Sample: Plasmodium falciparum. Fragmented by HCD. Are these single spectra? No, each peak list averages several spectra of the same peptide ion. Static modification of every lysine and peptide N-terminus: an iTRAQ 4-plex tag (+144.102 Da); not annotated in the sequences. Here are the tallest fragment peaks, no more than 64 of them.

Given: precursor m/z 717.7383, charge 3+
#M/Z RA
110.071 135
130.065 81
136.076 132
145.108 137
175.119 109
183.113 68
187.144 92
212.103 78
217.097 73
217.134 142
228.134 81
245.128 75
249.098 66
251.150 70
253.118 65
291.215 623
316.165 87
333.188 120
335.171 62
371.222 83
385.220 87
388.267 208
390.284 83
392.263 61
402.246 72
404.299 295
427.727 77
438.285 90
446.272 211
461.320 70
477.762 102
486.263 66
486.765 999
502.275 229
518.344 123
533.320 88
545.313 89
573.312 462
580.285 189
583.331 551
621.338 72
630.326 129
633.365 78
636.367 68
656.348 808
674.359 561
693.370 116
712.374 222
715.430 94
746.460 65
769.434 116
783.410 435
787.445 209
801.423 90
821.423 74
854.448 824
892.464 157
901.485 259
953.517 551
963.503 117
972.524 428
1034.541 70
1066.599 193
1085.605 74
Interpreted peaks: y1+ +R = 175.119, y3+ +SA = 333.188, y4+ +L = 446.272, y5+ +H = 583.331, y6+ +E = 712.374, y7+ +A = 783.410, y8+ +A = 854.448, y8++ = 427.727, y9+ +V = 953.517, y10+ +L = 1066.599, b5+ = 502.275, b6+ +A = 573.312, b7+ +T = 674.359, b8+ +L = 787.445, b9+ +N = 901.485, b10+ +A = 972.524, b11+ +L = 1085.605, y3-NH3+ = 316.165, b7-H2O+ = 656.348, b8-H2O+ = 769.434, a6+ = 545.313, int. LN = 228.134, int. HL = 251.150, immonium H = 110.071, tag ion = 145.108
Best hit: VGSGGATLNALLVAAEHLSAR (confident, 99%)
Modified residues: only the fixed ones
Chemical formula: C90[13C]3H159N28[15N]O29
Stretches of unproven order: V1-G5, S19-A20